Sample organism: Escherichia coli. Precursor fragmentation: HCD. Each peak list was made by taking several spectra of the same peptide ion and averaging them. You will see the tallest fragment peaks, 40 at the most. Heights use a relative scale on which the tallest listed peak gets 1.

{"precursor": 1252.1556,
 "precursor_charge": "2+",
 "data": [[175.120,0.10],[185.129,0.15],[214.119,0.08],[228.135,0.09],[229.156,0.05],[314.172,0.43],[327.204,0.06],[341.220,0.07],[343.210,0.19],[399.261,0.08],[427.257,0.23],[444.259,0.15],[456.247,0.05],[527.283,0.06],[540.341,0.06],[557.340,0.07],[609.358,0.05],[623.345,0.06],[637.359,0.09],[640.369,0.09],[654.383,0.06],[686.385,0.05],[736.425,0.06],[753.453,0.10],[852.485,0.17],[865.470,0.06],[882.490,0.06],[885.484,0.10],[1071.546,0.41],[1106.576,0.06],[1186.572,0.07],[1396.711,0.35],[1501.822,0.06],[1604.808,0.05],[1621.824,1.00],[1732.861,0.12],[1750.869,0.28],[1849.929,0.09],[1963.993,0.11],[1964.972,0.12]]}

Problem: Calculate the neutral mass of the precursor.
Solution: In daltons, 2502.297, from (m/z − 1.00728) × 2.

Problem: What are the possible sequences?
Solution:
1. IAELLNVEPQPLDGEAQEITPAR [near certain]

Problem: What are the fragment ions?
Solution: {"175.120": "y1", "343.210": "y3", "444.259": "y4", "557.340": "y5", "686.385": "y6", "885.484": "y8", "1071.546": "y10", "1186.572": "y11", "1396.711": "y13", "1621.824": "y15", "1750.869": "y16", "1849.929": "y17", "1963.993": "y18", "185.129": "b2", "314.172": "b3", "427.257": "b4", "540.341": "b5", "654.383": "b6", "753.453": "b7", "882.490": "b8", "1604.808": "y15-NH3", "1732.861": "y16-H2O", "637.359": "b6-NH3", "736.425": "b7-NH3", "865.470": "b8-NH3", "399.261": "a4", "214.119": "internal NV", "228.135": "internal LN", "327.204": "internal LNV", "341.220": "internal LLN", "456.247": "internal LNVE", "1964.972": "y18 M+1"}

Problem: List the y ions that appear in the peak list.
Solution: y1, y3, y4, y5, y6, y8, y10, y11, y13, y15, y16, y17 and y18.

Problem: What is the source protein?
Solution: Ion-translocating oxidoreductase complex subunit B (rsxB, P77223), residues 85 to 107.